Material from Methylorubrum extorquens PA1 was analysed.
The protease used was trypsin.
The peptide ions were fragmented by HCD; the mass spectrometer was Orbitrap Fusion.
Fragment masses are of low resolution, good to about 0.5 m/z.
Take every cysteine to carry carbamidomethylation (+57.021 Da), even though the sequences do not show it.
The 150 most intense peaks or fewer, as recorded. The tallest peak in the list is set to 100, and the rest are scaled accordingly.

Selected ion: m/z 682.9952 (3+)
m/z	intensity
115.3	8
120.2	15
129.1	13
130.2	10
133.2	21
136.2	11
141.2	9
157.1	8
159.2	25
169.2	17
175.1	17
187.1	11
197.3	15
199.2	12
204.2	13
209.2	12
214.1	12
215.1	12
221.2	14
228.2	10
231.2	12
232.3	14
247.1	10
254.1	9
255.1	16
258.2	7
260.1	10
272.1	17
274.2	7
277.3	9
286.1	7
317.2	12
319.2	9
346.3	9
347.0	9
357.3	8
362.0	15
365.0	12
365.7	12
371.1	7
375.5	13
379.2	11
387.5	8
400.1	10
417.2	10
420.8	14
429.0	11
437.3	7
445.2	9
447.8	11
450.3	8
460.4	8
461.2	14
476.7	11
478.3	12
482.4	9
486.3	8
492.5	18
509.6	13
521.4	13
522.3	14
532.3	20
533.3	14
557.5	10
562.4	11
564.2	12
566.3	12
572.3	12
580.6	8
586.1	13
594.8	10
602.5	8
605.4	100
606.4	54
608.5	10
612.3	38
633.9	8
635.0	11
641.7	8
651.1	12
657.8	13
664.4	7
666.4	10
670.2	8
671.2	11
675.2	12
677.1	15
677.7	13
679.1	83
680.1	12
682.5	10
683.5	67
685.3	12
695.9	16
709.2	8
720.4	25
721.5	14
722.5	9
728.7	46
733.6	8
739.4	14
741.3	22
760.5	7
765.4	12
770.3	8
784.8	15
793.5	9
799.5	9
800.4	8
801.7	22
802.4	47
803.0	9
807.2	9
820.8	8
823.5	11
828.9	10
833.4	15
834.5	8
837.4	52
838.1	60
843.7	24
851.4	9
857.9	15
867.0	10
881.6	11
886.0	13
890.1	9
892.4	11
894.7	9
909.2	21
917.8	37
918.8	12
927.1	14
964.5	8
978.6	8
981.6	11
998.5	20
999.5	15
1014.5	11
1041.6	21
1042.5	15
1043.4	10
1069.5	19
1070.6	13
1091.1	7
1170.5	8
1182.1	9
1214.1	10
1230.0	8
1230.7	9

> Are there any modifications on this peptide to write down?
No modifications to list.

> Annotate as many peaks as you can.
  605.4 y5
  679.1 y12²⁺
  837.4 y15²⁺
  802.4 y14²⁺
  728.7 y13²⁺
  612.3 y16³⁺
  917.8 y16²⁺
  720.4 y6
  1041.6 y9
  175.1 y1
  833.4 y7
  1042.5 y9 iso1
  120.2 immonium F
  721.5 y6 iso1
  586.1 y10²⁺
  521.4 y9²⁺
  214.1 b3
  572.3 b11²⁺
  136.2 immonium Y
  445.2 b5
  115.3 b2
  486.3 y13³⁺
  157.1 y1-H2O
  834.5 y7 iso1

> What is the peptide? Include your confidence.
GGVCAFVDAEHALDPVYAR, firm, 99%

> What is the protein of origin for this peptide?
Protein RecA (recA, A0A1S1P431), residues 103 to 121.